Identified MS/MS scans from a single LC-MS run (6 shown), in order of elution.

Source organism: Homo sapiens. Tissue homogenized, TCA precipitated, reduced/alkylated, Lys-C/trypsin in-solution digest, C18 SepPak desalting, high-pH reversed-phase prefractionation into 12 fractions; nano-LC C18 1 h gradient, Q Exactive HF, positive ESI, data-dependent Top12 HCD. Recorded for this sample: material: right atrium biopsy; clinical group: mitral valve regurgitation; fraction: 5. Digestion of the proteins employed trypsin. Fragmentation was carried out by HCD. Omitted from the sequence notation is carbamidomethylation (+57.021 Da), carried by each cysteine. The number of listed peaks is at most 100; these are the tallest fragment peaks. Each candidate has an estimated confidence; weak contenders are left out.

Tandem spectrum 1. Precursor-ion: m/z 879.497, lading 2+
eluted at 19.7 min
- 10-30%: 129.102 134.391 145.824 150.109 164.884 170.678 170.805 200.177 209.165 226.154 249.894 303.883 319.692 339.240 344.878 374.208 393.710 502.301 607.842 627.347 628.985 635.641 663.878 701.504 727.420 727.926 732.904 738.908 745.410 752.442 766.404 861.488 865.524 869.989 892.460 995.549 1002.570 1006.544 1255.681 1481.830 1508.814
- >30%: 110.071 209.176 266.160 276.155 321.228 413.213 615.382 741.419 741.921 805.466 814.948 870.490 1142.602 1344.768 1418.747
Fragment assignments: y2 +KE 276.155, y3 +H 413.213, y5 +TL 627.347, y7 +HQ 892.460, y9 +HL 1142.602, y10 +L 1255.681, y11 +Y 1418.747, y13++ +PL 814.948, b2 +KP 226.154, b3 +L 339.240, b4 +Y 502.301, b5 +L 615.382, b6 +H 752.442, b7 +L 865.524, b11 1344.768, b12 +H 1481.830, b12++ 741.419, b13++ +K 805.466, b3-H2O 321.228, b11-H2O++ 663.878, b12-NH3++ 732.904, p-H2O++ 869.989, internal HK 266.160, internal PLY 374.208, H immonium 110.071, b12++ isotope 741.921, p-H2O++ isotope 870.490
Match: KPLYLHLHQTLHKE isolated at M+1, probability 99%
Mods: none; Source protein: Axin interactor, dorsalization-associated protein (AIDA, Q96BJ3); Species: Homo sapiens; Neutral mass: 1756.979 Da (M+1 peak); Residues the ladder does not order: H8-Q9, T10-L11

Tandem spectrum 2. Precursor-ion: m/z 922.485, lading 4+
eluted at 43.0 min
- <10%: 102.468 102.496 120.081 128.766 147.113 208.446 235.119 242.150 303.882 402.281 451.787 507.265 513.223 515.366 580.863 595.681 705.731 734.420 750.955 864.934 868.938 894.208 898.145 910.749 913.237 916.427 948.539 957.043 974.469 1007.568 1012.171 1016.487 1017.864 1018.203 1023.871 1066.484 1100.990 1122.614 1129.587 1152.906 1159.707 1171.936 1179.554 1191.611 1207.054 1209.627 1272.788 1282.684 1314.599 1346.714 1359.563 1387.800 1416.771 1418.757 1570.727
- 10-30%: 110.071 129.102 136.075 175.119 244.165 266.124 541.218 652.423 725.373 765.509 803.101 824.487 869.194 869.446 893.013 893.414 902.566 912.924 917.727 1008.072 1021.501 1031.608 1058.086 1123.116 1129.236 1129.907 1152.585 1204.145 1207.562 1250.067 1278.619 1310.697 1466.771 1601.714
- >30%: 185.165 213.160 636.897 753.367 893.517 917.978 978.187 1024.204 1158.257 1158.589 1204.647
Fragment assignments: y1 +R 175.119, y3 +VK 402.281, y4 +I 515.366, y5 +H 652.423, y6 +L 765.509, y7 +H 902.566, y7++ 451.787, y8 +E 1031.608, y9 +K 1159.707, y10 +I 1272.788, y10++ 636.897, y11 +D 1387.800, y12++ +I 750.955, y13++ +F 824.487, y14++ +H 893.013, y14+++ 595.681, y15++ +Q 957.043, y16++ +T 1007.568, y17++ +T 1058.086, y17+++ 705.731, y18++ +E 1122.614, y19++ +Y 1204.145, y19+++ 803.101, y22++ +GGV 1310.697, y26++ 1466.771, y26+++ 978.187, y27+++ +H 1023.871, y30+++ +GMQ 1129.236, y31+++ +S 1158.257, y31++++ 868.938, b2 +LV 213.160, b7 753.367, b13 1179.554, b14 +V 1278.619, b16 +YE 1570.727, b23++ 1207.054, y15-NH3++ 948.539, a2 185.165, a7 725.373, p-NH3++++ 917.727, internal HP 235.119, internal QH 266.124, H immonium 110.071, F immonium 120.081, Y immonium 136.075, y31++++ isotope 869.194, y31++++ 2nd isotope 869.446, y14++ isotope 893.517, p-NH3++++ isotope 917.978, y16++ isotope 1008.072, y27+++ isotope 1024.204, y18++ isotope 1123.116, y31+++ isotope 1158.589, y19++ isotope 1204.647, b23++ isotope 1207.562
Match: LVSGMQHPGSAGGVYETTQHFIDIKEHLHIVKR isolated at M+2, probability 99%
Mods: none; Source protein: Protein ERGIC-53 (LMAN1, P49257); Species: Homo sapiens; Neutral mass: 3685.911 Da (M+2 peak); Residues the ladder does not order: L1-V2, G4-Q6, P8-A11, V31-K32

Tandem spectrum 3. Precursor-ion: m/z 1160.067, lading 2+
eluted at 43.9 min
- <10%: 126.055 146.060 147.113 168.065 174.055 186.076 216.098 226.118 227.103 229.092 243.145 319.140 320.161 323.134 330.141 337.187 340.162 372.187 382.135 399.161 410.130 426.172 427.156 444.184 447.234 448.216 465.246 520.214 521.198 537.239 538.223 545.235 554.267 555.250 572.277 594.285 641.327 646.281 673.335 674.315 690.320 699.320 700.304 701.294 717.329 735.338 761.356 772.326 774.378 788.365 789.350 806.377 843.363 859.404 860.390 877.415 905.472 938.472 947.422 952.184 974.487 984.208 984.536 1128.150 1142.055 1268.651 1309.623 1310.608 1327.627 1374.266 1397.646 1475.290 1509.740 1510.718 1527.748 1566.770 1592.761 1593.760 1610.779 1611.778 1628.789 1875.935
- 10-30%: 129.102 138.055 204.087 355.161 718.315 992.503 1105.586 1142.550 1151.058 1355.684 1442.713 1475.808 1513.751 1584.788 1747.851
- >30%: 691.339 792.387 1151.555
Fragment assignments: y1 +K 147.113, y2 +W[+3.9949] 337.187, y3 +Q 465.246, y4 +E 594.285, y5 +P 691.339, y6 +T 792.387, y7 +L 905.472, y8 +S 992.503, y9 +L 1105.586, y10 +Y 1268.651, y11 +S 1355.684, y12 +S 1442.713, y13 +A 1513.751, y14 +A 1584.788, y15 +Y 1747.851, y16 +K 1875.935, y16++ 938.472, b2 +QS 216.098, b3 +N 330.141, b4 +N 444.184, b5 +K 572.277, b6 +Y 735.338, b7 +A 806.377, b8 +A 877.415, b12 1327.627, b14 +SL 1527.748, b15 +T 1628.789, y1-H2O 129.102, y2-NH3 320.161, y3-H2O 447.234, y3-NH3 448.216, y5-H2O 673.335, y5-NH3 674.315, y6-H2O 774.378, y8-H2O 974.487, y14-H2O 1566.770, b4-H2O 426.172, b4-NH3 427.156, b5-H2O 554.267, b5-NH3 555.250, b6-H2O 717.329, b6-NH3 718.315, b7-H2O 788.365, b7-NH3 789.350, b8-H2O 859.404, b8-NH3 860.390, b9-NH3 947.422, b12-H2O 1309.623, b12-NH3 1310.608, b13-NH3++ 699.320, b14-H2O 1509.740, b14-NH3 1510.718, b15-H2O 1610.779, p-H2O++ 1151.058, p-NH3++ 1151.555, internal PE 227.103, internal NN 229.092, internal NK 243.145, internal QW[+3.9949] 319.140, internal PEQ 355.161, internal PEQW[+3.9949] 545.235, b15-H2O isotope 1611.778
Match: QSNNKYAASSYLSLTPEQW[+3.9949]K, probability 90%
Mods: oxidation to kynurenine on W19; Neutral mass: 2318.119 Da; Residues the ladder does not order: Q1-S2

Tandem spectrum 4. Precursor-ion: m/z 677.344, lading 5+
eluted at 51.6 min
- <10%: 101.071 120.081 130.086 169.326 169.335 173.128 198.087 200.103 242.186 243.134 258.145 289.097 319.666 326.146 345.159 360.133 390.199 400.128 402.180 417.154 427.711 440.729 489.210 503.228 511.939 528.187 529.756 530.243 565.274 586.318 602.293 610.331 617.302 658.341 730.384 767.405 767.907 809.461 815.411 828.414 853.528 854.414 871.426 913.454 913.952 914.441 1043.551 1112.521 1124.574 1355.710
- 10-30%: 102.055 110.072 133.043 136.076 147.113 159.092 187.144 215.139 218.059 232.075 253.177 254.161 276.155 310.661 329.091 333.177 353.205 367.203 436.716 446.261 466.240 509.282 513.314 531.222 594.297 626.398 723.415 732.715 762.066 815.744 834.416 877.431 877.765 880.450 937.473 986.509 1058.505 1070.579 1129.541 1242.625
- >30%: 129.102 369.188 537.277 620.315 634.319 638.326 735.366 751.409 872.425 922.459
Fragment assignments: y1 +K 147.113, y2 +E 276.155, y3 +N 390.199, y5 +PF 634.319, y6 +T 735.366, y7 +H 872.425, y7++ 436.716, y8 +W 1058.505, y8++ 529.756, y9 +A 1129.541, y9++ 565.274, y10 +L 1242.625, y11 +L 1355.710, y15++ 922.459, y16++ +K 986.509, y19+++ +AQL 762.066, y20+++ +C 815.411, y21+++ +G 834.416, y22+++ +E 877.431, b2 +RP 254.161, b3 +D 369.188, b4 +P 466.240, b5 +A 537.277, b6 +T 638.326, b6++ 319.666, b7 +I 751.409, b8 +E 880.450, b8++ 440.729, b9 +G 937.473, y1-H2O 129.102, y1-NH3 130.086, y2-H2O 258.145, y7-H2O 854.414, y7-H2O++ 427.711, y9-NH3 1112.521, y15-H2O++ 913.454, y15-NH3++ 913.952, b6-H2O 620.315, b6-H2O++ 310.661, b7-H2O++ 367.203, a5 509.282, a6 610.331, a7 723.415, internal TI-CO 187.144, internal AQ 200.103, internal TI 215.139, internal GC 218.059, internal CA 232.075, internal LK 242.186, internal IE 243.134, internal GCA 289.097, internal PNN 326.146, internal CAQ 360.133, internal GCAQ 417.154, internal PNNY 489.210, internal PNNYL 602.293, Q immonium 101.071, E immonium 102.055, H immonium 110.072, F immonium 120.081, C(cam) immonium 133.043, Y immonium 136.076, W immonium 159.092, y20+++ isotope 815.744, y22+++ isotope 877.765
Match: RPDPATIEGCAQLKPNNYLLAWHTPFNEK isolated at M+2, probability 99%
Mods: only the fixed ones; Source protein: Inactive ADP-ribosyltransferase ARH2 (ADPRHL1, Q8NDY3); Species: Homo sapiens; Neutral mass: 3381.684 Da (M+2 peak); Residues the ladder does not order: R1-P2, A11-L13, P15-Y18, P25-F26

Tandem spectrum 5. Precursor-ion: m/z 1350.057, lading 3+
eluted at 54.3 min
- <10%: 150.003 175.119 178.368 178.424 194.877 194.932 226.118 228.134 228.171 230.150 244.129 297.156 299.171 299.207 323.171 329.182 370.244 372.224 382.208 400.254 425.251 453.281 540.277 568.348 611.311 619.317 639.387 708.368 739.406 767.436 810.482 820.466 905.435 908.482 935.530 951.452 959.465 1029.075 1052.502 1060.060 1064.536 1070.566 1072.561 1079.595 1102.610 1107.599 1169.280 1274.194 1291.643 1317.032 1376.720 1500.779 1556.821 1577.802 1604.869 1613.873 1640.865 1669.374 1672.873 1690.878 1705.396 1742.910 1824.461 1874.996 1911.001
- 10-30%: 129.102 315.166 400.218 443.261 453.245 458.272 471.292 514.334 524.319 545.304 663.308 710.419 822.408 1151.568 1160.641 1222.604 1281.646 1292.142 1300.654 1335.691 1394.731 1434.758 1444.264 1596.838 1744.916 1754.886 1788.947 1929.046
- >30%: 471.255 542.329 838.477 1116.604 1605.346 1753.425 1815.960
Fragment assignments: y1 +R 175.119, y4 +PVS 458.272, y5 +S 545.304, y6 +Y 708.368, y7 +N 822.408, y8 +E 951.452, y9 +L 1064.536, y10 +S 1151.568, y11 +A 1222.604, y12 +I 1335.691, y13 +V 1434.758, y15 +GL 1604.869, y17 +PN 1815.960, y17++ 908.482, y18 +L 1929.046, y19++ +K 1029.075, y20++ +T 1079.595, y23++ +LEF 1274.194, y26++ +PQD 1444.264, y28++ +PQ 1556.821, y29++ +P 1605.346, y30++ +A 1640.865, y31++ +G 1669.374, y33++ +PA 1753.425, y34++ +A 1788.947, y35++ +A 1824.461, y36++ +T 1874.996, b2 +VK 228.171, b3 +A 299.207, b4 +T 400.254, b5 +A 471.292, b6 +A 542.329, b7 +P 639.387, b8 +A 710.419, b9 +G 767.436, b10 +A 838.477, b11 +P 935.530, b13 +PQ 1160.641, b16 +PQD 1500.779, b17 +L 1613.873, b18 +E 1742.910, b21++ +FTK 1060.060, b22++ +L 1116.604, y33-NH3++ 1744.916, b5-H2O 453.281, b6-H2O 524.319, b10-H2O 820.466, b17-NH3 1596.838, b22-H2O++ 1107.599, a6 514.334, a10 810.482, internal PQ 226.118, internal TK 230.150, internal ATA 244.129, internal APAG 297.156, internal ATAA 315.166, internal PPQ 323.171, internal KATA 372.224, internal LPNG 382.208, internal PPQPQD 663.308
Match: VKATAAPAGAPPQPQDLEFTKLPNGLVIASLENYSPVSR isolated at M+1, probability 99%
Mods: none; Source protein: Cytochrome b-c1 complex subunit 2, mitochondrial (UQCRC2, P22695); Species: Homo sapiens; Neutral mass: 4047.149 Da (M+1 peak); Residues the ladder does not order: V1-K2, P12-Q13, P14-D16, P23-N24, G25-L26, P36-S38

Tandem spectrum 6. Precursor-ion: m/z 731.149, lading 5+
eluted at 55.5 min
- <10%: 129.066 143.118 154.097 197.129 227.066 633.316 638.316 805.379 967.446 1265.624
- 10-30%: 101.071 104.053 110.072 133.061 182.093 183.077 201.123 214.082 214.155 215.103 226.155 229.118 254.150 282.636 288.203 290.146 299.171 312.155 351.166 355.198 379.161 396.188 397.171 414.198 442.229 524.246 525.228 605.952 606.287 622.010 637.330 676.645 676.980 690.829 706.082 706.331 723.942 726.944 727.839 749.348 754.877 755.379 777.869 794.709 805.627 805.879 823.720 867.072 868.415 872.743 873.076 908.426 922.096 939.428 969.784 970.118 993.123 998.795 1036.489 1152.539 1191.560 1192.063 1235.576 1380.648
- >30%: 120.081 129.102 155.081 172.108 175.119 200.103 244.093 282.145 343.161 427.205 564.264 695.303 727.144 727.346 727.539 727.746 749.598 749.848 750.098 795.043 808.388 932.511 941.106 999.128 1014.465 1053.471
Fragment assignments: y1 +R 175.119, y2 +D 290.146, y3 +H 427.205, y4 +H 564.264, y4++ 282.636, y5 +M 695.303, y6 +L 808.388, y7 +M 939.428, y8 +N 1053.471, y9 +V 1152.539, y10 +I 1265.624, y10++ 633.316, y11 +D 1380.648, y11++ 690.829, y12++ +K 754.877, y14++ +CF 908.426, y14+++ 605.952, y16++ +PD 1014.465, y16+++ 676.645, y19++ +PKE 1191.560, y19+++ 794.709, y20+++ +S 823.720, y21+++ +F 872.743, y24+++ +SGF 969.784, y25+++ +S 998.795, y26+++ +I 1036.489, b2 +QA 200.103, b3 +V 299.171, b4 +D 414.198, b2-H2O 182.093, b2-NH3 183.077, b3-NH3 282.145, b4-H2O 396.188, b4-NH3 397.171, b5-H2O 524.246, b5-NH3 525.228, b6-H2O 637.330, b6-NH3 638.316, b9-H2O 868.415, a1 101.071, a2 172.108, p-H2O^5 726.944, p-NH3^5 727.144, internal IS 201.123, internal VD 215.103, internal PK 226.155, internal DI 229.118, internal DQ 244.093, internal VDQ 343.161, internal PKE 355.198, internal SSGF 379.161, internal SPKE 442.229, M immonium 104.053, H immonium 110.072, F immonium 120.081, y14+++ isotope 606.287, y16+++ isotope 676.980, p-NH3^5 isotope 727.346, y12++ isotope 755.379, y19+++ isotope 795.043, y21+++ isotope 873.076, y24+++ isotope 970.118, y25+++ isotope 999.128, y19++ isotope 1192.063
Match: QAVDQISSGFFSPKEPDCFKDIVNMLMHHDR isolated at M+3, probability 99%
Mods: only the fixed ones; Source protein: Glycogen phosphorylase, brain form (PYGB, P11216); Species: Homo sapiens; Neutral mass: 3650.709 Da (M+3 peak); Residues the ladder does not order: Q1-A2, S8-F10, P13-E15, P16-D17, C18-F19